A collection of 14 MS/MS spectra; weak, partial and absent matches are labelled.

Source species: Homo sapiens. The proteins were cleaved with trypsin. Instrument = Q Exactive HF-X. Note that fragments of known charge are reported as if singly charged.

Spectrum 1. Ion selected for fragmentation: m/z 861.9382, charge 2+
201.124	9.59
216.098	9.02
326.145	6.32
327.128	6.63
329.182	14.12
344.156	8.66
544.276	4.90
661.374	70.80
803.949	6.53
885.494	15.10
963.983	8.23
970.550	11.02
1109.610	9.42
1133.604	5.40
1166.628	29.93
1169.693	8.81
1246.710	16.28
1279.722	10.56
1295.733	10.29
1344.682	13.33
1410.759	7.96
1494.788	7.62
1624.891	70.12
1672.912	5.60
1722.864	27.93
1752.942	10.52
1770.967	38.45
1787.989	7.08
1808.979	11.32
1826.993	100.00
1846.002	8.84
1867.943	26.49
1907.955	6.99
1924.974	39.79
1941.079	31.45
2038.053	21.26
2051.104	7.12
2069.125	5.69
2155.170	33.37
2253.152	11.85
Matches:
1) ITDGS[Phospho]PSKEDLLVLR | very low
2) IT[Phospho]DGSPSKEDLLVLR | very low
3) ITDGSPS[Phospho]KEDLLVLR | very low
Localization is not certain.
Neutral mass: 1721.862 Da
Fragment assignments, assuming the first:
* 1169.693 = y_10+
* 1295.733 = y_12-H3PO4+
* 1410.759 = y_13-H3PO4+
* 1722.864 = prec+

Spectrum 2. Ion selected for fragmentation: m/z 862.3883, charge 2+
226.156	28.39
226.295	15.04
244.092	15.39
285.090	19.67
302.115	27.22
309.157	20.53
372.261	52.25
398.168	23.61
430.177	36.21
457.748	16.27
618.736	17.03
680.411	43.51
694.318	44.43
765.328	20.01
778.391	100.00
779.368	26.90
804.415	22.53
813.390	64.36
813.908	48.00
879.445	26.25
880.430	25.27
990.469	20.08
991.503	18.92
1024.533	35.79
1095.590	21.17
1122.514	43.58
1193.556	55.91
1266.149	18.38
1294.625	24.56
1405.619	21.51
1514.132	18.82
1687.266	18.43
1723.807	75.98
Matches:
1) WDQTADQTPGAT[Phospho]PKK | high
Neutral mass: 1722.762 Da
Fragment assignments:
* 226.156 = int PK
* 244.092 = int DQ
* 302.115 = b_2+
* 372.261 = y_3+
* 430.177 = b_3+
* 680.411 = y_7-H3PO4+
* 778.391 = y_7+
* 813.390 = prec-H3PO4++
* 879.445 = y_8+
* 990.469 = y_9-NH3+
* 1024.533 = y_10-H3PO4+
* 1095.590 = y_11-H3PO4+
* 1122.514 = y_10+
* 1193.556 = y_11+
* 1294.625 = y_12+
* 1405.619 = y_13-NH3+

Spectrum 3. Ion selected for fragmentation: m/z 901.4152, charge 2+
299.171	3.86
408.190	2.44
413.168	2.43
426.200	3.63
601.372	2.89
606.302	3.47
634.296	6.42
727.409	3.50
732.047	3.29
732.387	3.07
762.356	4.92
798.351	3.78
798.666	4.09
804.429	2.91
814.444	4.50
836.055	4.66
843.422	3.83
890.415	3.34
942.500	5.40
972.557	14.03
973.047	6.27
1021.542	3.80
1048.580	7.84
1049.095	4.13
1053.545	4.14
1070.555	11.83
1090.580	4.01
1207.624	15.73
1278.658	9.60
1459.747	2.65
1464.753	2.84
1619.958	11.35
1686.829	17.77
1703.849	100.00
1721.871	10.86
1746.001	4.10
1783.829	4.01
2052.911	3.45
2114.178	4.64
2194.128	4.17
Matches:
1) [Gln->pyro-Glu]-QQSVAHQQSGS[Phospho]ELALR | medium
2) [Gln->pyro-Glu]-QQSVAHQQS[Phospho]GSELALR | very low
Localization is not certain.
Neutral mass: 1800.816 Da
Fragment assignments, assuming the first:
* 408.190 = b_4-H2O+
* 426.200 = b_4+
* 601.372 = y_5+
* 606.302 = a_6+
* 634.296 = b_6+
* 727.409 = y_7-H3PO4+
* 762.356 = b_7+
* 814.444 = y_8-H3PO4+
* 890.415 = b_8+
* 942.500 = y_9-H3PO4+
* 1070.555 = y_10-H3PO4+
* 1207.624 = y_11-H3PO4+
* 1278.658 = y_12-H3PO4+
* 1464.753 = y_14-H3PO4+

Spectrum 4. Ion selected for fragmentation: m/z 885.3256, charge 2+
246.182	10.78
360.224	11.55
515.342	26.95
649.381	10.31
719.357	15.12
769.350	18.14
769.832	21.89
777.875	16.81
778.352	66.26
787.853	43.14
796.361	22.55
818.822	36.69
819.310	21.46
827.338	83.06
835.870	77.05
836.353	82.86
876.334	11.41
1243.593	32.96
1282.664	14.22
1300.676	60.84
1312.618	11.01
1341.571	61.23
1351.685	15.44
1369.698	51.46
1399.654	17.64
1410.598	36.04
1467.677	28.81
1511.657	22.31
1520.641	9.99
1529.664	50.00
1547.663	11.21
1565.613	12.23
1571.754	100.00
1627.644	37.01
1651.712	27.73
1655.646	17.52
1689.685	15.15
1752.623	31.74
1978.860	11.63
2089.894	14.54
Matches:
1) C[Carbamidomethyl]TS[Phospho]PRSS[Phospho]DTEENVK | low
2) C[Carbamidomethyl]TS[Phospho]PRS[Phospho]SDTEENVK | very low
Localization is not certain.
Neutral mass: 1768.637 Da
Fragment assignments, assuming the first:
* 246.182 = y_2+
* 360.224 = y_3+
* 719.357 = y_6+
* 836.353 = prec-H3PO4++
* 876.334 = prec-H2O++
* 1243.593 = y_11-H3PO4+
* 1341.571 = y_11+
* 1410.598 = y_12-H3PO4+
* 1511.657 = y_13-H3PO4+

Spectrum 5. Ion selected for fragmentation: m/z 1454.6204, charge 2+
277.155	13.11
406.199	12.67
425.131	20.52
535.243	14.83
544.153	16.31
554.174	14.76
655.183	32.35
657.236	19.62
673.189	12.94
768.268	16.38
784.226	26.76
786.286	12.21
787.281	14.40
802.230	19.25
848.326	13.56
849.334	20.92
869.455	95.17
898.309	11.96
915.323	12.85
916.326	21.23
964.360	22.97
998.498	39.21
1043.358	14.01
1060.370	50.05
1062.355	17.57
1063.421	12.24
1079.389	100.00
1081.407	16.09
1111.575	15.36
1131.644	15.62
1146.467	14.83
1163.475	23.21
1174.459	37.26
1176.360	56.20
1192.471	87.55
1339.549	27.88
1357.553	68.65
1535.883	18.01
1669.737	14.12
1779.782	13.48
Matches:
1) AGSPLC[Carbamidomethyl]NSNLQDS[Phospho]EEDIEPSYSLFR | low
2) AGS[Phospho]PLC[Carbamidomethyl]NSNLQDSEEDIEPSYSLFR | very low
Localization is not certain.
Neutral mass: 2907.226 Da
Fragment assignments, assuming the first:
* 869.455 = y_7+
* 998.498 = y_8+
* 1111.575 = y_9+

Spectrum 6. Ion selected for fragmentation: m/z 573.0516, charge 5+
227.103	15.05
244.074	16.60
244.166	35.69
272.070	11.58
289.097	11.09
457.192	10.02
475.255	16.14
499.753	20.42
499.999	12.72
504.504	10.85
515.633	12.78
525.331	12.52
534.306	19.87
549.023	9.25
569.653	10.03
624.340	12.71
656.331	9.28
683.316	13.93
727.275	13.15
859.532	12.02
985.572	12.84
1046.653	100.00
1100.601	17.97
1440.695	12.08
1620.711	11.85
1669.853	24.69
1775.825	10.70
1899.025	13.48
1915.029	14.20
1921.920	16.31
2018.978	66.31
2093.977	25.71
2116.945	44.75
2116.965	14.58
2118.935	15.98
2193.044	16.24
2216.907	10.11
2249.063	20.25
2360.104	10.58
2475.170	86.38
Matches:
1) QC[Carbamidomethyl]PETEPHDTKEENS[Phospho]RDLEELPK | medium
2) QC[Carbamidomethyl]PETEPHDT[Phospho]KEENSRDLEELPK | very low
3) QC[Carbamidomethyl]PET[Phospho]EPHDTKEENSRDLEELPK | very low
Localization is not certain.
Neutral mass: 2860.222 Da
Fragment assignments, assuming the first:
* 227.103 = int PE
* 244.166 = y_2+
* 272.070 = b_2-NH3+
* 289.097 = b_2+
* 457.192 = int PETE
* 569.653 = prec-NH3^5
* 656.331 = y_11-H3PO4++
* 727.275 = b_6-H2O+
* 1440.695 = y_12-H3PO4+
* 1669.853 = y_14-H3PO4+
* 1921.920 = y_16-H3PO4+
* 2018.978 = y_17-H3PO4+
* 2116.945 = y_17+
* 2249.063 = y_19-H3PO4+
* 2475.170 = y_21-H3PO4+

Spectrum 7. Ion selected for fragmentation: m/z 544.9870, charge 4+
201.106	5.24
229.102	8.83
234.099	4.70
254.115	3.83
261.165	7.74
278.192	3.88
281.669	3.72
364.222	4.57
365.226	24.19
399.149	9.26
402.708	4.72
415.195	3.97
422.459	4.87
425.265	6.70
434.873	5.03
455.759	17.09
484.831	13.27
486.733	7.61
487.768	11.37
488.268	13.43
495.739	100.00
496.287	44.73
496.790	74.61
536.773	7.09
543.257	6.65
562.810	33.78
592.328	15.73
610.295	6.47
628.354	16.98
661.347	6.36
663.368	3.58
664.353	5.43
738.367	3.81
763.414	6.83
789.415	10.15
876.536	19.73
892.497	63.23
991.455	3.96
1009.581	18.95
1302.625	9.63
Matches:
1) REEQTDTSDGES[Phospho]VTHHIR | low
2) REEQTDTS[Phospho]DGESVTHHIR | very low
3) REEQTDTSDGESVT[Phospho]HHIR | very low
Localization is not certain.
Neutral mass: 2175.919 Da
Fragment assignments, assuming the first:
* 281.669 = y_4++
* 415.195 = b_3+
* 425.265 = y_3+
* 543.257 = b_4+
* 610.295 = y_11-H3PO4++
* 663.368 = y_5+

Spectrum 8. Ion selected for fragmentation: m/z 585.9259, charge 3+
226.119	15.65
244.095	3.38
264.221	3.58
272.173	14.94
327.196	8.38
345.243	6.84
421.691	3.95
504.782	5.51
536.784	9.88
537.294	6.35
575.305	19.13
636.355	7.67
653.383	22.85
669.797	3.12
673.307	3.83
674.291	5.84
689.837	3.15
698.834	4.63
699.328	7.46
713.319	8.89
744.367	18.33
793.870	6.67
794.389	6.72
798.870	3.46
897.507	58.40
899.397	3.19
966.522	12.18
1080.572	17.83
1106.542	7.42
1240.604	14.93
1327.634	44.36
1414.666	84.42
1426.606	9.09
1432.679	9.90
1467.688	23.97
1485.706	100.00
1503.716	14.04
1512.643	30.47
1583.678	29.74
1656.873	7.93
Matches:
1) ATASSC[Carbamidomethyl]NS[Phospho]PFPQRPR | high
Neutral mass: 1754.756 Da
Fragment assignments:
* 226.119 = b_3-H2O+
* 272.173 = y_2+
* 327.196 = y_5++
* 636.355 = y_5-NH3+
* 653.383 = y_5+
* 669.797 = y_10++
* 713.319 = y_11++
* 793.870 = y_14-H3PO4++
* 897.507 = y_7+
* 966.522 = y_8-H3PO4+
* 1080.572 = y_9-H3PO4+
* 1240.604 = y_10-H3PO4+
* 1327.634 = y_11-H3PO4+
* 1414.666 = y_12-H3PO4+
* 1485.706 = y_13-H3PO4+
* 1512.643 = y_12+
* 1583.678 = y_13+

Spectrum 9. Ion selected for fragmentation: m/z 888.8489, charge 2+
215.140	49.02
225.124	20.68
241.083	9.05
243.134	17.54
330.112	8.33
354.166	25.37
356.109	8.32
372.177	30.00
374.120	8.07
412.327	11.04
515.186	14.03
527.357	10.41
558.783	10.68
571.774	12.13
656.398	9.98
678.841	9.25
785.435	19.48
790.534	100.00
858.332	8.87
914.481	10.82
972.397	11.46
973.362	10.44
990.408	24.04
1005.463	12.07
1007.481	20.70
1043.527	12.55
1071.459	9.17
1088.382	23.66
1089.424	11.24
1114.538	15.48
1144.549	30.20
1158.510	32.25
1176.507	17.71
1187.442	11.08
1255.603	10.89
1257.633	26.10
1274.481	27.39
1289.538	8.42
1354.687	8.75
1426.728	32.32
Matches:
1) EIEMSVDDDDINSS[Phospho]K | medium
2) EIEMSVDDDDINS[Phospho]SK | very low
Localization is not certain.
Neutral mass: 1775.683 Da
Fragment assignments, assuming the first:
* 215.140 = a_2+
* 225.124 = b_2-H2O+
* 243.134 = b_2+
* 354.166 = b_3-H2O+
* 372.177 = b_3+
* 515.186 = y_4+
* 858.332 = y_7+
* 973.362 = y_8+
* 990.408 = y_9-H3PO4+
* 1088.382 = y_9+
* 1176.507 = y_11-H3PO4+
* 1187.442 = y_10+
* 1274.481 = y_11+

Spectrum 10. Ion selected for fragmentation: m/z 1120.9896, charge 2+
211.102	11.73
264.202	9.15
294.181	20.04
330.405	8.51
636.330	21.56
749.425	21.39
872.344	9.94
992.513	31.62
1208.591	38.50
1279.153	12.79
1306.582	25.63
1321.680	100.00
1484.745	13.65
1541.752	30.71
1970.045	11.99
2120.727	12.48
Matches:
1) VDTDGNGYIS[Phospho]FNELNDLFK | fairly high
Neutral mass: 2239.965 Da
Fragment assignments:
* 294.181 = y_2+
* 749.425 = y_6+
* 992.513 = y_8+
* 1306.582 = y_10+
* 1321.680 = y_11-H3PO4+
* 1484.745 = y_12-H3PO4+

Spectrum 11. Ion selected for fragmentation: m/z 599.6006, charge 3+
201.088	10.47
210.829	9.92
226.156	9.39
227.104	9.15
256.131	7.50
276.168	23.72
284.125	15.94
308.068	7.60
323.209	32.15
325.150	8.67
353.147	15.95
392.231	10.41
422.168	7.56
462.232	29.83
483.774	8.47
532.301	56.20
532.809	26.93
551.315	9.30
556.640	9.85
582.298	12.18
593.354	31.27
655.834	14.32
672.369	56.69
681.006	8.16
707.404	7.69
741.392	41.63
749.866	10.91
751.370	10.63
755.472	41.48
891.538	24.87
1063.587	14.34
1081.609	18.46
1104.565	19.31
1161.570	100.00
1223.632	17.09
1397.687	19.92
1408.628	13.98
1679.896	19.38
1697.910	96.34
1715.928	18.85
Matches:
1) EATSSC[Carbamidomethyl]PPKS[Phospho]PLGETR | high
Neutral mass: 1795.780 Da
Fragment assignments:
* 201.088 = b_2+
* 226.156 = int PK
* 276.168 = y_2+
* 284.125 = b_3-H2O+
* 323.209 = int PPK
* 462.232 = y_4+
* 483.774 = y_9-H3PO4++
* 532.301 = y_10-H3PO4++
* 655.834 = y_12-H3PO4++
* 672.369 = y_6+
* 741.392 = y_7-H3PO4+
* 749.866 = y_14-H3PO4++
* 1063.587 = y_10-H3PO4+
* 1161.570 = y_10+
* 1223.632 = y_11-H3PO4+
* 1397.687 = y_13-H3PO4+
* 1408.628 = y_12+

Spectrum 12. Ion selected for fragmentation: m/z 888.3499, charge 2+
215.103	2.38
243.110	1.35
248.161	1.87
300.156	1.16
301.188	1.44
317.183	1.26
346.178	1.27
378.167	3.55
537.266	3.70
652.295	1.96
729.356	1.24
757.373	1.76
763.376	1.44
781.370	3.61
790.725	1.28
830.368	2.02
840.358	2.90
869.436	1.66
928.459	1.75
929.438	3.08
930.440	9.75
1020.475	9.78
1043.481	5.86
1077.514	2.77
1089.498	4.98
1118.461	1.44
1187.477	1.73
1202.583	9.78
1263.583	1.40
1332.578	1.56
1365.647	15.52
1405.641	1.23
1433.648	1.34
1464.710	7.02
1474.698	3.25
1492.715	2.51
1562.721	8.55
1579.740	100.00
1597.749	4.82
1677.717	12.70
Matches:
1) DVYLS[Phospho]PRDDGYS[Phospho]TK | medium
2) DVYLS[Phospho]PRDDGYST[Phospho]K | very low
Localization is not certain.
Neutral mass: 1774.685 Da
Fragment assignments, assuming the first:
* 215.103 = b_2+
* 248.161 = y_2+
* 317.183 = y_3-H3PO4+
* 378.167 = b_3+
* 537.266 = y_5-H3PO4+
* 652.295 = y_6-H3PO4+
* 928.459 = b_8-H3PO4+
* 1020.475 = y_9-H3PO4+
* 1043.481 = b_9-H3PO4+
* 1118.461 = y_9+
* 1187.477 = y_10-H3PO4+
* 1263.583 = b_11-H3PO4+

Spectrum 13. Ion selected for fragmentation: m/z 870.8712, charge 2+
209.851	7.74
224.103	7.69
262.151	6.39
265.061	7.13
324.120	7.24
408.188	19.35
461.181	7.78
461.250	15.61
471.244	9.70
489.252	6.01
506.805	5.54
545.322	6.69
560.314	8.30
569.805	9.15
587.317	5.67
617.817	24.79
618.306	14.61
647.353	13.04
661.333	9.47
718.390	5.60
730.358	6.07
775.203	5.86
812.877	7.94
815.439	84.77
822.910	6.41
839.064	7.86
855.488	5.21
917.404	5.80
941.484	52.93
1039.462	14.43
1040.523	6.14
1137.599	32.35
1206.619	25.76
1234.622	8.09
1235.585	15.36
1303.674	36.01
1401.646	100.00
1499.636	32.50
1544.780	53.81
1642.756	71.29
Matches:
1) GPSPS[Phospho]PVGS[Phospho]PASVAQSR | fairly high
2) GPS[Phospho]PSPVGS[Phospho]PASVAQSR | very low
Localization is not certain.
Neutral mass: 1739.728 Da
Fragment assignments, assuming the first:
* 224.103 = b_3-H2O+
* 262.151 = y_2+
* 265.061 = int PS[Phospho]
* 408.188 = b_5-H3PO4+
* 461.181 = int PS[Phospho]PV
* 461.250 = y_4+
* 471.244 = y_10-H3PO4++
* 560.314 = y_5+
* 618.306 = y_12++
* 647.353 = y_6+
* 661.333 = b_8-H3PO4+
* 718.390 = y_7+
* 815.439 = y_8+
* 941.484 = y_10-H3PO4+
* 1039.462 = y_10+
* 1137.599 = y_12-H3PO4+
* 1235.585 = y_12+
* 1401.646 = y_14-H3PO4+
* 1499.636 = y_14+

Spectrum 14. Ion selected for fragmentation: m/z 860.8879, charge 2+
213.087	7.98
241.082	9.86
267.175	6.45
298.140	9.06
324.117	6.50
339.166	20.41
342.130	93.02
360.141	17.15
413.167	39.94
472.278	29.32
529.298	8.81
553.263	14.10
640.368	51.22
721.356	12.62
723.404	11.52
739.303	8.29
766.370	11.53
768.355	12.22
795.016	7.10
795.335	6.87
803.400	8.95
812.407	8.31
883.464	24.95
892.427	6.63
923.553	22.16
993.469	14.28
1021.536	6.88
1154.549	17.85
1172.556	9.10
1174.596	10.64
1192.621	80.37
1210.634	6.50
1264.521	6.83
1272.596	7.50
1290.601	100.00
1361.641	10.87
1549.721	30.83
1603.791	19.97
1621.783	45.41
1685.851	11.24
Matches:
1) [Acetyl]-SETAPAETAT[Phospho]PAPVEK | fairly high
Neutral mass: 1719.761 Da
Fragment assignments:
* 241.082 = b_2-H2O+
* 298.140 = int PAE
* 342.130 = b_3-H2O+
* 360.141 = b_3+
* 413.167 = b_4-H2O+
* 472.278 = y_4+
* 640.368 = y_6+
* 723.404 = y_7-H3PO4+
* 892.427 = y_8+
* 993.469 = y_9+
* 1192.621 = y_12-H3PO4+
* 1272.596 = y_12-H2O+
* 1290.601 = y_12+
* 1361.641 = y_13+